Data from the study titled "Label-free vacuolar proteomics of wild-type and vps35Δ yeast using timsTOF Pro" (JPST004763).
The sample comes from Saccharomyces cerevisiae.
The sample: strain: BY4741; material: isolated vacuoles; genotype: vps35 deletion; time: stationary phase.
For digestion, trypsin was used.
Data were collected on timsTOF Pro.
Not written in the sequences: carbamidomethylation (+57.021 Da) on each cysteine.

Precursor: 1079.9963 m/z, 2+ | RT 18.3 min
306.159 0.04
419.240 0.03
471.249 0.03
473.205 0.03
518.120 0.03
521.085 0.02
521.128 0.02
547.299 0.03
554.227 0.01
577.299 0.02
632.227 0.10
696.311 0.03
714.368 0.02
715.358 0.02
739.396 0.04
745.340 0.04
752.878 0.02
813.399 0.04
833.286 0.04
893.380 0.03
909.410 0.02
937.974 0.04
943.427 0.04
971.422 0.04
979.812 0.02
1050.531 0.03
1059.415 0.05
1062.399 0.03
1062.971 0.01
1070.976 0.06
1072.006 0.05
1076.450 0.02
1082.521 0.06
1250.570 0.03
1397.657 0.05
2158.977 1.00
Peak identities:
- 2158.977: parent
- 632.227: b6-NH3
- 1070.976: parent-H2O^2+
- 1397.657: y12
- 306.159: y2
- 547.299: y4
- 1250.570: y11
- 419.240: y3
- 909.410: b8
- 715.358: y6-NH3
Top candidate: QFSDGNIFSNTDTQGQLMR (fairly high, 90%)
PTMs: none
Molecular formula: C90H139N27O33S
Theoretical neutral mass: 2157.9749 Da
Precursor mass error: +1.4 ppm
Protein: Vacuolar-sorting protein BRO1 (BRO1, P48582)
Position in protein: 419-437
Organism: Saccharomyces cerevisiae
Observed mass: 2157.978 Da
Order not fixed by the main ion series: Q1-I7, S9-G15, M18-R19